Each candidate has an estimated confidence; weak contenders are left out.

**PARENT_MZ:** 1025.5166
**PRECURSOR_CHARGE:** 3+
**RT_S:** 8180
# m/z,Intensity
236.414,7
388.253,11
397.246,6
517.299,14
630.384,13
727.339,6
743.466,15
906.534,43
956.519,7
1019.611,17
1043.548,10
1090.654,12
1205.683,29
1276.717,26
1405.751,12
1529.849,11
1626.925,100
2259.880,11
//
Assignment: LSPVGTFQNVDNGPNEEADALYLIEALGK - 0.90
Elemental formula: C136H212N34O47
Monoisotopic mass: 3073.5244 Da
Precursor error: +1.2 ppm
Matched intensity: 60%
Backbone bonds with an ion: 12 of 28
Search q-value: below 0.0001
Measured neutral mass: 3073.528 Da
Peak assignments:
* 388.253 = y4+
* 517.299 = y5+
* 630.384 = y6+
* 743.466 = y7+
* 906.534 = y8+
* 1019.611 = y9+
* 1090.654 = y10+
* 1205.683 = y11+
* 1276.717 = y12+
* 1405.751 = y13+
* 397.246 = b4+
* 1043.548 = b10+

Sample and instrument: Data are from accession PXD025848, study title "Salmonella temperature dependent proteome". Sample from Salmonella enterica subsp. enterica serovar Typhimurium str. 14028S. The sample: strain: 14028s (NCTC 12023); genotype: wild type; material: whole cell lysate; treatment: growth temperature 20 °C; medium: LB medium. The proteins were cleaved with trypsin. Acquired on Q Exactive.